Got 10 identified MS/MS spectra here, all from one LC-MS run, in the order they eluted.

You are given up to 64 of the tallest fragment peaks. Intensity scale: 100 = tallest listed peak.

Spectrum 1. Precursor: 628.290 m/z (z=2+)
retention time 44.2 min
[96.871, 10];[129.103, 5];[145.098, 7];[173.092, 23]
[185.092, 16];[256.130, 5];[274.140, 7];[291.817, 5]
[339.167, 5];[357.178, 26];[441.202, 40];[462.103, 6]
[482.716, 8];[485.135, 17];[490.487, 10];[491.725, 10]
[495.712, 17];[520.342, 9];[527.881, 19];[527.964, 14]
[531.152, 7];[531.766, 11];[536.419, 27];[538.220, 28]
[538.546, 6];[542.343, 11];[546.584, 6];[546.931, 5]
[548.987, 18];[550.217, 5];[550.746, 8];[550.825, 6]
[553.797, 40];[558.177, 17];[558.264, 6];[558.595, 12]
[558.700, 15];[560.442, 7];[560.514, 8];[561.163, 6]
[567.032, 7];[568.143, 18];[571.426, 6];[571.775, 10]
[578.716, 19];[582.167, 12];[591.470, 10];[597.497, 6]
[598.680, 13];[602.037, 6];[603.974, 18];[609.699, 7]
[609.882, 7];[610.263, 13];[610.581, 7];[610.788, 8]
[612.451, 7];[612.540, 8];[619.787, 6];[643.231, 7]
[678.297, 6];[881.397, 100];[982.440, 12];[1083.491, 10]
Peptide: TATTPSSSSSSSR, probable, 90%
Share of listed intensity explained: 30% | Bonds covered: 3 of 12 | Protein match: Serine/threonine-protein phosphatase 2A 56 kDa regulatory subunit delta isoform (RTS1, P38903) | Taxon: Saccharomyces cerevisiae
Ion assignments: 881.397 y9 | 441.202 y9^2 | 982.440 y10 | 491.725 y10^2 | 1083.491 y11 | 173.092 b2 | 274.140 b3 | 482.716 y10-18^2 | 256.130 b3-18 | 357.178 b4-18 | 145.098 a2

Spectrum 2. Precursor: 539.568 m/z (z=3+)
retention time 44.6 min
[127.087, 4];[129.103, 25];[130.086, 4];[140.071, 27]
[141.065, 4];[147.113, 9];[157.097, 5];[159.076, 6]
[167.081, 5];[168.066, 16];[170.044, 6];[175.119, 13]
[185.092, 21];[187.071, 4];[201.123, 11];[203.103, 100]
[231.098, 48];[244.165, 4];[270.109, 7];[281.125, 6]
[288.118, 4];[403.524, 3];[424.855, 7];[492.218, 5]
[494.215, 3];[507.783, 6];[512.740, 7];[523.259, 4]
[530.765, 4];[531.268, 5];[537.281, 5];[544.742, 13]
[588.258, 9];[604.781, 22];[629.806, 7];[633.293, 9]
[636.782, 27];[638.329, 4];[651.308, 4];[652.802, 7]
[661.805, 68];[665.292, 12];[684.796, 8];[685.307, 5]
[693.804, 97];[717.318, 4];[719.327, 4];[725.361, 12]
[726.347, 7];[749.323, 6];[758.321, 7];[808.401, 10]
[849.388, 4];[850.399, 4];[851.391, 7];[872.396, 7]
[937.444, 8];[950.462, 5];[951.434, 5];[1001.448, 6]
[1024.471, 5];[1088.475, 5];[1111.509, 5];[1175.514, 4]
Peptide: TEGGPSSEM[Oxidation]STSM[Oxidation]KR, secure, 99%
Share of listed intensity explained: 73% | Bonds covered: 12 of 14 | Protein match: m7GpppN-mRNA hydrolase (DCP2, P53550) | Taxon: Saccharomyces cerevisiae
Ion assignments: 175.119 y1 | 537.281 y4 | 638.329 y5 | 725.361 y6 | 872.396 y7 | 1001.448 y8 | 1088.475 y9 | 544.742 y9^2 | 1175.514 y10 | 588.258 y10^2 | 636.782 y11^2 | 665.292 y12^2 | 693.804 y13^2 | 758.321 y14^2 | 231.098 b2 | 288.118 b3 | 808.401 y7-64 | 937.444 y8-64 | 492.218 y8-18^2 | 1024.471 y9-64 | 512.740 y9-64^2 | 1111.509 y10-64 | 604.781 y11-64^2 | 633.293 y12-64^2 | 661.805 y13-64^2 | 684.796 y13-18^2 | 749.323 y14-18^2 | 270.109 b3-18 | 203.103 a2 | 157.097 internal PS-28 | 159.076 internal EG-28 | 167.081 internal PS-18 | 185.092 internal PS | 187.071 internal EG

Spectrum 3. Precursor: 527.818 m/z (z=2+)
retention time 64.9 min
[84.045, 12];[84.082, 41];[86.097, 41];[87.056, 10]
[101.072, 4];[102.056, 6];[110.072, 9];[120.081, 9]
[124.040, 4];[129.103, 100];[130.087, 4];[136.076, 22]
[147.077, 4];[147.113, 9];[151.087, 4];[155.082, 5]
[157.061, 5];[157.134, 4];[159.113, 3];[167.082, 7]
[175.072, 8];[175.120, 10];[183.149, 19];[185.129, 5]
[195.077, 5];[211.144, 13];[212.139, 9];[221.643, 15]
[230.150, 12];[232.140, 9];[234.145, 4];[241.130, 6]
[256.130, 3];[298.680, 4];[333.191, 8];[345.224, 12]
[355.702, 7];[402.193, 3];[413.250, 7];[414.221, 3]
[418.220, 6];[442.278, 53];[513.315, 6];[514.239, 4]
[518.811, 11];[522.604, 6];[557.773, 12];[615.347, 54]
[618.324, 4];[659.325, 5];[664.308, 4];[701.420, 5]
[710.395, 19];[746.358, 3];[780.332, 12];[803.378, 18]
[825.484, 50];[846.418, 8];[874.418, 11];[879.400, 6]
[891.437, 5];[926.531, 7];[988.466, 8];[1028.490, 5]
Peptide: KTPIPSLGNK, probable, 90%
Share of listed intensity explained: 45% | Bonds covered: 4 of 9 | Protein match: Zuotin (ZUO1, P32527) | Taxon: Saccharomyces cerevisiae
Ion assignments: 147.113 y1 | 615.347 y6 | 825.484 y8 | 413.250 y8^2 | 926.531 y9 | 230.150 b2 | 129.103 y1-18 | 130.087 y1-17 | 212.139 b2-18 | 518.811 precursor-18^2 | 84.082 imm(K-17) | 86.097 imm(L/I) | 87.056 imm(N)

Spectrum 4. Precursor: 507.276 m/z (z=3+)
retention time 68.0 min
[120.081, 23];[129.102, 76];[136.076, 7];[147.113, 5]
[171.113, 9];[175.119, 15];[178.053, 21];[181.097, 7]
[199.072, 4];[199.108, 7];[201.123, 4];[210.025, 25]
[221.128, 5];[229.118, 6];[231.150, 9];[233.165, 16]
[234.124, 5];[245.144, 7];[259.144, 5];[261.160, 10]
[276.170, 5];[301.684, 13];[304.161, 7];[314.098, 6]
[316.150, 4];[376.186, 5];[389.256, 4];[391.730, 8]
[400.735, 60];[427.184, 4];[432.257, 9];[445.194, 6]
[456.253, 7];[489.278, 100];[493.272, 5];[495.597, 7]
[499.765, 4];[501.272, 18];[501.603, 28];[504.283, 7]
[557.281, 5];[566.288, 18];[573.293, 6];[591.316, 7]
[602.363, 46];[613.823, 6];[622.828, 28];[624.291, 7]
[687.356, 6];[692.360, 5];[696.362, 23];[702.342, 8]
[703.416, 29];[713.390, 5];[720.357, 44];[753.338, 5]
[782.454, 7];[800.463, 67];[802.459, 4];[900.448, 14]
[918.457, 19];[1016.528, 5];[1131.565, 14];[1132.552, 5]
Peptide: KFLDSEPTIGKER, secure, 99%
Share of listed intensity explained: 78% | Bonds covered: 12 of 12 | Protein match: 5'-3' exoribonuclease 1 (XRN1, P22147) | Taxon: Saccharomyces cerevisiae
Ion assignments: 175.119 y1 | 304.161 y2 | 432.257 y3 | 489.278 y4 | 245.144 y4^2 | 602.363 y5 | 301.684 y5^2 | 703.416 y6 | 800.463 y7 | 400.735 y7^2 | 1016.528 y9 | 1131.565 y10 | 566.288 y10^2 | 622.828 y11^2 | 696.362 y12^2 | 276.170 b2 | 389.256 b3 | 504.283 b4 | 591.316 b5 | 720.357 b6 | 918.457 b8 | 782.454 y7-18 | 391.730 y7-18^2 | 456.253 y8-18^2 | 499.765 y9-18^2 | 557.281 y10-18^2 | 613.823 y11-18^2 | 687.356 y12-18^2 | 259.144 b2-17 | 702.342 b6-18 | 900.448 b8-18 | 692.360 a6 | 501.272 precursor-18^3 | 501.603 precursor-17^3 | 171.113 internal IG | 181.097 internal PT-18 | 199.108 internal PT | 201.123 internal LD-28 | 229.118 internal LD | 233.165 internal FL-28 | 261.160 internal FL | 316.150 internal LDS | 376.186 internal FLD | 445.194 internal LDSE | 120.081 imm(F)

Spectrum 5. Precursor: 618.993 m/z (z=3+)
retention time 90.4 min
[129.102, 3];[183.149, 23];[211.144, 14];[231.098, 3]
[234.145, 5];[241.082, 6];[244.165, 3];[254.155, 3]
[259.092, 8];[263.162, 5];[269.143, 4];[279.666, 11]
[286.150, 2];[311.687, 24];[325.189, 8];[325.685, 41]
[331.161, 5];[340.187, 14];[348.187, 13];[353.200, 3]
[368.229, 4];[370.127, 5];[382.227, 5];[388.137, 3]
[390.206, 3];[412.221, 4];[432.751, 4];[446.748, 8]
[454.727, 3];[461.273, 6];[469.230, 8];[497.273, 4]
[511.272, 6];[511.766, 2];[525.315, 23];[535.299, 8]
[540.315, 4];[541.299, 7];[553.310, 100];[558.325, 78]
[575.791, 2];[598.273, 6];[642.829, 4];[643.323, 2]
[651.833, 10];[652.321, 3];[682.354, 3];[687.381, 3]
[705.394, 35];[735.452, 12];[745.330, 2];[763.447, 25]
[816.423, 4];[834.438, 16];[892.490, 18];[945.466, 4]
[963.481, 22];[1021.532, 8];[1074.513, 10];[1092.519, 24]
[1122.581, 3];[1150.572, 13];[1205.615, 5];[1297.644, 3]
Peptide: ERGPIPIEEEFPLNSK, secure, 99%
Share of listed intensity explained: 91% | Bonds covered: 11 of 15 | Protein match: 5'-3' exoribonuclease 1 (XRN1, P22147) | Taxon: Saccharomyces cerevisiae
Ion assignments: 234.145 y2 | 348.187 y3 | 461.273 y4 | 558.325 y5 | 279.666 y5^2 | 705.394 y6 | 353.200 y6^2 | 834.438 y7 | 963.481 y8 | 1092.519 y9 | 1205.615 y10 | 651.833 y11^2 | 286.150 b2 | 553.310 b5 | 325.685 b6^2 | 763.447 b7 | 382.227 b7^2 | 892.490 b8 | 446.748 b8^2 | 1021.532 b9 | 511.272 b9^2 | 1150.572 b10 | 575.791 b10^2 | 1297.644 b11 | 129.102 y1-18 | 331.161 y3-17 | 540.315 y5-18 | 541.299 y5-17 | 687.381 y6-18 | 816.423 y7-18 | 945.466 y8-18 | 1074.513 y9-18 | 642.829 y11-18^2 | 643.323 y11-17^2 | 535.299 b5-18 | 525.315 a5 | 735.452 a7 | 1122.581 a10 | 183.149 internal PI-28 | 211.144 internal PI | 231.098 internal EE-28 | 241.082 internal EE-18 | 259.092 internal EE | 325.189 internal PLN | 340.187 internal PIE | 370.127 internal EEE-18 | 388.137 internal EEE | 412.221 internal PLNS | 469.230 internal PIEE | 598.273 internal PIEEE

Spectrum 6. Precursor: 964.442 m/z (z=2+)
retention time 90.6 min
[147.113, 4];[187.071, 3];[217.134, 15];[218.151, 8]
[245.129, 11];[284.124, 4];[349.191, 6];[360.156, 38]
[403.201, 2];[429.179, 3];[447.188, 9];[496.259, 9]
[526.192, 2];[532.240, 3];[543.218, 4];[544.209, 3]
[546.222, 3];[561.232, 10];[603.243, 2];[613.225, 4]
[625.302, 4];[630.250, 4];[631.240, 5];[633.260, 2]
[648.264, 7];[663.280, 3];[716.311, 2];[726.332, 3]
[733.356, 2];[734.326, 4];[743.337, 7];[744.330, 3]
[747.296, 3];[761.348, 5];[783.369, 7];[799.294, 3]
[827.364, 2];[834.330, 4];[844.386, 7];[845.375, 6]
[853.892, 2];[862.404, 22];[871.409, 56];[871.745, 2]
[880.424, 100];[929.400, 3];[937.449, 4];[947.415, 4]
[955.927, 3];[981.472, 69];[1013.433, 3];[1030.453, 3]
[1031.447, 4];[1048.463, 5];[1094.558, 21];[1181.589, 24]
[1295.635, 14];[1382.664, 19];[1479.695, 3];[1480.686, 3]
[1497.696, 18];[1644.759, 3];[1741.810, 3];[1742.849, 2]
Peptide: GEPFDSNSITPGTEFMAK, secure, 99%
Share of listed intensity explained: 80% | Bonds covered: 15 of 17 | Protein match: 5'-3' exoribonuclease 1 (XRN1, P22147) | Taxon: Saccharomyces cerevisiae
Ion assignments: 147.113 y1 | 218.151 y2 | 349.191 y3 | 496.259 y4 | 625.302 y5 | 783.369 y7 | 880.424 y8 | 981.472 y9 | 1094.558 y10 | 1181.589 y11 | 1295.635 y12 | 1382.664 y13 | 1497.696 y14 | 1644.759 y15 | 1741.810 y16 | 871.409 y16^2 | 187.071 b2 | 284.124 b3 | 546.222 b5 | 747.296 b7 | 834.330 b8 | 947.415 b9 | 1048.463 b10 | 929.400 b9-18 | 1030.453 b10-18 | 955.927 precursor-17^2 | 217.134 internal PF-28 | 245.129 internal PF | 360.156 internal PFD | 447.188 internal PFDS | 532.240 internal PGTEF | 561.232 internal PFDSN | 648.264 internal PFDSNS | 663.280 internal PGTEFM

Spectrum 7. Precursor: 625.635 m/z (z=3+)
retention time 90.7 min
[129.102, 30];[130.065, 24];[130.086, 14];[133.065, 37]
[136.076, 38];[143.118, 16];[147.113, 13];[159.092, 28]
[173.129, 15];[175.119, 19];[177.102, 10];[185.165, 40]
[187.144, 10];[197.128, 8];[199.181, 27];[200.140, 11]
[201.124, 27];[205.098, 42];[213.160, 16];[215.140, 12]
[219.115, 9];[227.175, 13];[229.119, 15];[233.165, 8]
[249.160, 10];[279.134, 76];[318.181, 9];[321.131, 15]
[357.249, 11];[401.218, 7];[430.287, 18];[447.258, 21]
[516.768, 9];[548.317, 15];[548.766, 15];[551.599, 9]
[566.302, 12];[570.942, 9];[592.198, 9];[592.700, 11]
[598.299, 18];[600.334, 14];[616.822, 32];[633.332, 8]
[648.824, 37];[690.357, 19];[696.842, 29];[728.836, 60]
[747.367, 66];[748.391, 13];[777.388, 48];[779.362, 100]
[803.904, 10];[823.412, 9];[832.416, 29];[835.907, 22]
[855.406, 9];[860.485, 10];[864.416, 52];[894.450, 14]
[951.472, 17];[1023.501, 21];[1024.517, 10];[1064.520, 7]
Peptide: FGLTC[Carbamidomethyl]TVFM[Oxidation]GAEDVRR, secure, 99%
Share of listed intensity explained: 32% | Bonds covered: 9 of 15 | Protein match: Tryptophan synthase (TRP5, P00931) | Taxon: Saccharomyces cerevisiae
Ion assignments: 175.119 y1 | 430.287 y3 | 548.766 y9^2 | 598.299 y10^2 | 648.824 y11^2 | 728.836 y12^2 | 835.907 y14^2 | 864.416 y15^2 | 205.098 b2 | 318.181 b3 | 516.768 y9-64^2 | 566.302 y10-64^2 | 616.822 y11-64^2 | 696.842 y12-64^2 | 803.904 y14-64^2 | 832.416 y15-64^2 | 855.406 y15-18^2 | 401.218 b4-18 | 177.102 a2

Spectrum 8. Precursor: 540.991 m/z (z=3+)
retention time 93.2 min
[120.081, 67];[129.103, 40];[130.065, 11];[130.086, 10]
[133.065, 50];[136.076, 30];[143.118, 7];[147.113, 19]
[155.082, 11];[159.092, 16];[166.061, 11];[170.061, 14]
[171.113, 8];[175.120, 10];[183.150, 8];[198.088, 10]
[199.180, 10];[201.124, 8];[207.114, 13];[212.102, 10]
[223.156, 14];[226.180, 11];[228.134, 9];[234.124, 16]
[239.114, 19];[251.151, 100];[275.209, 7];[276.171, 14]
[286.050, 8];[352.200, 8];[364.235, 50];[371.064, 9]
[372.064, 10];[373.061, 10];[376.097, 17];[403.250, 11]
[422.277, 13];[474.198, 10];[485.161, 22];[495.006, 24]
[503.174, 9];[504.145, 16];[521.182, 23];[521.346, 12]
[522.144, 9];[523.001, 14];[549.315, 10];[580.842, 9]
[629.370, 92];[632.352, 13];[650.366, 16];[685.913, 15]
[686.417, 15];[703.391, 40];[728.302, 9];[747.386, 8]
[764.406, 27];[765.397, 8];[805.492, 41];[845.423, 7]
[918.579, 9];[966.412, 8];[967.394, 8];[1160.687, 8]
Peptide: LHIPGGGALGNLVFKK, secure, 99%
Share of listed intensity explained: 56% | Bonds covered: 10 of 15 | Protein match: Long-chain-fatty-acid--CoA ligase 1 (FAA1, P30624) | Taxon: Saccharomyces cerevisiae
Ion assignments: 147.113 y1 | 275.209 y2 | 422.277 y3 | 521.346 y4 | 805.492 y7 | 403.250 y7^2 | 918.579 y8 | 1160.687 y12 | 580.842 y12^2 | 629.370 y13^2 | 685.913 y14^2 | 251.151 b2 | 364.235 b3 | 632.352 b7 | 703.391 b8 | 352.200 b8^2 | 129.103 y1-18 | 130.086 y1-17 | 223.156 a2 | 143.118 internal LG-28 | 155.082 internal PG | 171.113 internal LG | 212.102 internal PGG | 228.134 internal NL | 276.171 internal FK | 120.081 imm(F) | 686.417 y14^2 M+1

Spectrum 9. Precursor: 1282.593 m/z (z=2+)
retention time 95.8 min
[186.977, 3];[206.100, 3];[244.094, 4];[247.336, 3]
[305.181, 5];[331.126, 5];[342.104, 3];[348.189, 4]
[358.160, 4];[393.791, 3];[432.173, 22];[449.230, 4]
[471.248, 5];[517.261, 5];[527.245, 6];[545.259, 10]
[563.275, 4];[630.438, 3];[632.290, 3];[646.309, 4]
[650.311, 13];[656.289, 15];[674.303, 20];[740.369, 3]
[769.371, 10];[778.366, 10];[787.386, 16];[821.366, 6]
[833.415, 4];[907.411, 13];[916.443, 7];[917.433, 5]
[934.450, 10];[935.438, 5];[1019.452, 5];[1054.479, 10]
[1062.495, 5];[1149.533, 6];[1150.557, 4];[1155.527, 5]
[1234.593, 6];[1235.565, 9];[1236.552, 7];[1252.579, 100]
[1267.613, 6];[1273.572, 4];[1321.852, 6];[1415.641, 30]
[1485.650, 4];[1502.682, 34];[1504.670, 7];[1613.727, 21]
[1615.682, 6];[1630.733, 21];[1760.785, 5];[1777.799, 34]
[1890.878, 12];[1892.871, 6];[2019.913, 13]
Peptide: TSQDIELFQSYPTFEQSNTNSK, secure, 99%
Share of listed intensity explained: 85% | Bonds covered: 16 of 21 | Protein match: Eukaryotic translation initiation factor 2A (YGR054W, P53235) | Taxon: Saccharomyces cerevisiae
Ion assignments: 348.189 y3 | 449.230 y4 | 563.275 y5 | 650.311 y6 | 778.366 y7 | 907.411 y8 | 1054.479 y9 | 1155.527 y10 | 1252.579 y11 | 1415.641 y12 | 1502.682 y13 | 1630.733 y14 | 1777.799 y15 | 1890.878 y16 | 2019.913 y17 | 432.173 b4 | 545.259 b5 | 674.303 b6 | 787.386 b7 | 934.450 b8 | 1062.495 b9 | 1149.533 b10 | 632.290 y6-18 | 1234.593 y11-18 | 1235.565 y11-17 | 1485.650 y13-17 | 1613.727 y14-17 | 1760.785 y15-17 | 527.245 b5-18 | 656.289 b6-18 | 769.371 b7-18 | 916.443 b8-18 | 917.433 b8-17 | 517.261 a5 | 1273.572 precursor-18^2 | 244.094 internal QD | 331.126 internal SQD | 358.160 internal DIE | 471.248 internal DIEL

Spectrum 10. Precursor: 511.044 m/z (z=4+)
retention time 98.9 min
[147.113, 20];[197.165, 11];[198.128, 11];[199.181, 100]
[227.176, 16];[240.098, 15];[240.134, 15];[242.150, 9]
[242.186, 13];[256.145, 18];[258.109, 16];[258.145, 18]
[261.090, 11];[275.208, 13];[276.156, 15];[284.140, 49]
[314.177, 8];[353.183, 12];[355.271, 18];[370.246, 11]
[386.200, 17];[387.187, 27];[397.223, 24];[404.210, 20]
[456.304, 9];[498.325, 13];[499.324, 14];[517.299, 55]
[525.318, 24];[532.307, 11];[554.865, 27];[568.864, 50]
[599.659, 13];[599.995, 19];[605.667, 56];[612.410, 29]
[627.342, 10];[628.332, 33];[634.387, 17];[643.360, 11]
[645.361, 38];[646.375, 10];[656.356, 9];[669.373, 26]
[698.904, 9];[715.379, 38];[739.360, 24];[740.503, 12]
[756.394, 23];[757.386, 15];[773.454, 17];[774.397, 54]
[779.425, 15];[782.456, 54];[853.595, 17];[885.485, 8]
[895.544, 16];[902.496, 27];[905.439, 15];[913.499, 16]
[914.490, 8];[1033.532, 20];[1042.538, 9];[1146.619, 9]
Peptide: KLIGSIKPWLMEQLQEK, secure, 99%
Share of listed intensity explained: 61% | Bonds covered: 12 of 16 | Protein match: 5'-3' exoribonuclease 1 (XRN1, P22147) | Taxon: Saccharomyces cerevisiae
Ion assignments: 147.113 y1 | 276.156 y2 | 404.210 y3 | 517.299 y4 | 645.361 y5 | 774.397 y6 | 905.439 y7 | 715.379 y11^2 | 242.186 b2 | 355.271 b3 | 499.324 b5 | 612.410 b6 | 740.503 b7 | 568.864 b10^2 | 634.387 b11^2 | 698.904 b12^2 | 258.145 y2-18 | 386.200 y3-18 | 387.187 y3-17 | 627.342 y5-18 | 628.332 y5-17 | 314.177 y5-18^2 | 756.394 y6-18 | 199.181 internal LI-28 | 227.176 internal LI | 240.098 internal EQ-18 | 242.150 internal QL | 256.145 internal PW-28 | 258.109 internal EQ | 261.090 internal ME | 284.140 internal PW | 397.223 internal PWL | 525.318 internal IKPW

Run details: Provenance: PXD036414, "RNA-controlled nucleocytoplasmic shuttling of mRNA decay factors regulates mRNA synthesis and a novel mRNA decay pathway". The origin of the sample is Saccharomyces cerevisiae. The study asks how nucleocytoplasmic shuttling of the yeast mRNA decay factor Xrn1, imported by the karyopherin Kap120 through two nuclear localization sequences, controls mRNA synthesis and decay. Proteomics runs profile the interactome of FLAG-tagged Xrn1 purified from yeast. Conditions of this sample: treatment: anti-FLAG pull-down (bait Xrn1-FLAG); extract: SDS-PAGE in-gel tryptic digest. Proteolysis: trypsin. The instrument was Q Exactive, and the fragmentation method was HCD.